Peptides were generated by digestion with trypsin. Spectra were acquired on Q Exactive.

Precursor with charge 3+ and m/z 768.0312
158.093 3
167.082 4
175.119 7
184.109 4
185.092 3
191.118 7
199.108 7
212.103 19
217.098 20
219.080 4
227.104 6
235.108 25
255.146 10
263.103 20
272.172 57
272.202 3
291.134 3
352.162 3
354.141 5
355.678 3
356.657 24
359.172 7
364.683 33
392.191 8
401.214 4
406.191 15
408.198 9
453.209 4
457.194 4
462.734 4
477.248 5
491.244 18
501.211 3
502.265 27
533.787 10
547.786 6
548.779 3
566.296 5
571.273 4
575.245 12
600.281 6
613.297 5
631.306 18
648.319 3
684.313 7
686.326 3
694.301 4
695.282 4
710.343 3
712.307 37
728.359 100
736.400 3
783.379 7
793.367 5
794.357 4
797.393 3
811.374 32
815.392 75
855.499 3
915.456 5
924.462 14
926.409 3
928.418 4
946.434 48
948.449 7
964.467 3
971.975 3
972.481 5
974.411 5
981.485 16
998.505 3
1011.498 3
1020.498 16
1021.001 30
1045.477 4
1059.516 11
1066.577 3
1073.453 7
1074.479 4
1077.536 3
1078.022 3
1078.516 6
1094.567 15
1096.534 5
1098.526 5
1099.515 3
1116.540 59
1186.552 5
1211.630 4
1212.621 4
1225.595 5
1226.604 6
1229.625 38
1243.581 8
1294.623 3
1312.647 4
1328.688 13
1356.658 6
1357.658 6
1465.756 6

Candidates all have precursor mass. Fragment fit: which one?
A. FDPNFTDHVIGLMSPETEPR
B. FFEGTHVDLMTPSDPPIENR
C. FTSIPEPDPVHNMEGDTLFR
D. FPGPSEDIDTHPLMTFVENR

Selected: A, FDPNFTDHVIGLMSPETEPR.

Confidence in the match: almost certain, 99%
Peak identities: 728.36 y(6), 815.39 y(7), 1116.54 y(10), 272.17 y(2), 946.43 y(8), 1229.63 y(11), 712.31 internal-PNFTDH, 364.68 y(6)++, 1021.00 y(18)++ isotope, 502.27 y(4), 235.11 a(2), 263.10 b(2), 212.10 internal-PN, 631.31 y(5), 1020.50 y(18)++, 1328.69 y(12), 575.25 internal-PNFTD, 1059.52 y(9), 255.15 y(2)-NH3, 408.20 y(7)++, 1243.58 b(11), 175.12 y(1), 359.17 internal-PNF, 199.11 internal-PE-CO, 227.10 internal-PE, 1357.66 b(12) isotope, 1465.76 y(13), 1356.66 b(12), 1078.52 y(19)++ isotope, 613.30 y(5)-H2O, 354.14 internal-TDH, 972.48 y(17)++ isotope, 974.41 b(8), 1098.53 y(10)-H2O, 1186.55 b(10), 453.21 internal-TDHV, 457.19 internal-PETE, 219.08 internal-MS, 928.42 y(8)-H2O, 184.11 internal-PN-CO, 167.08 internal-SP-H2O, 401.21 y(3), 185.09 internal-SP, 501.21 internal-FTDH, 971.98 y(17)++, 352.16 internal-DHV, 1011.50 y(18)-H2O++, 1099.52 y(10)-NH3, 1078.02 y(19)++, 710.34 y(6)-H2O, 355.68 y(6)-H2O++, 648.32 y(17)+++, 158.09 y(1)-NH3